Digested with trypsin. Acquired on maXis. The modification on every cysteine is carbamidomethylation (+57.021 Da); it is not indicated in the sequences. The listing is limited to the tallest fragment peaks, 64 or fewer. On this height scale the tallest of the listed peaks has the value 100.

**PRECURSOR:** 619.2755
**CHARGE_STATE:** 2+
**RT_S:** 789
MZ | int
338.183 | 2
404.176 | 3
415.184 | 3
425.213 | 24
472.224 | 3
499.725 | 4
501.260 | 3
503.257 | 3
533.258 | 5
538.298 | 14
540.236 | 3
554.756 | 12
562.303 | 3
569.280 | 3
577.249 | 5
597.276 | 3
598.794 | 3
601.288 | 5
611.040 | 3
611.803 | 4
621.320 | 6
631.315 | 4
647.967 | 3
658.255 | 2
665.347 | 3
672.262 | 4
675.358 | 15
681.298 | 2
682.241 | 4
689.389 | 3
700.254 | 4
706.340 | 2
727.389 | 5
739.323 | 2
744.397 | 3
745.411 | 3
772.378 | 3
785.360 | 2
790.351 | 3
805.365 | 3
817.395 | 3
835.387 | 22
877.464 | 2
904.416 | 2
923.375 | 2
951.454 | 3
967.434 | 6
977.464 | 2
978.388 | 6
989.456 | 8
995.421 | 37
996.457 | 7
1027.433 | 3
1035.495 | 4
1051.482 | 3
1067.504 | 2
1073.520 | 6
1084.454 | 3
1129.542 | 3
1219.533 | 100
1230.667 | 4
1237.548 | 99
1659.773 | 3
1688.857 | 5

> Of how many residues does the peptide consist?
Residues: 9.

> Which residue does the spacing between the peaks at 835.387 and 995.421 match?
The residue matching the gap of 160.034 is cysteine (C) with carbamidomethylation, residue mass 160.031.

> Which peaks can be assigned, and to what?
338.183 -> y2+, 425.213 -> y3+, 538.298 -> y4+, 675.358 -> y5+, 835.387 -> y6+, 995.421 -> y7+, 554.756 -> y8++, 700.254 -> b5+, 978.388 -> y7-NH3+, 682.241 -> b5-H2O+, 672.262 -> a5+, 1237.548 -> prec+

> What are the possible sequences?
ELCCHLSYR
Estimated confidence: very high

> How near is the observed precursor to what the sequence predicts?
The deviation from the calculated m/z of 619.2763 is -1.2 ppm.

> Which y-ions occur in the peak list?
y2, y3, y4, y5, y6, y7 and y8.

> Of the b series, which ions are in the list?
b5.

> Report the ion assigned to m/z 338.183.
The annotation at m/z 338.183 is y2+, which stands for the last 2 residues (YR), charge 1+.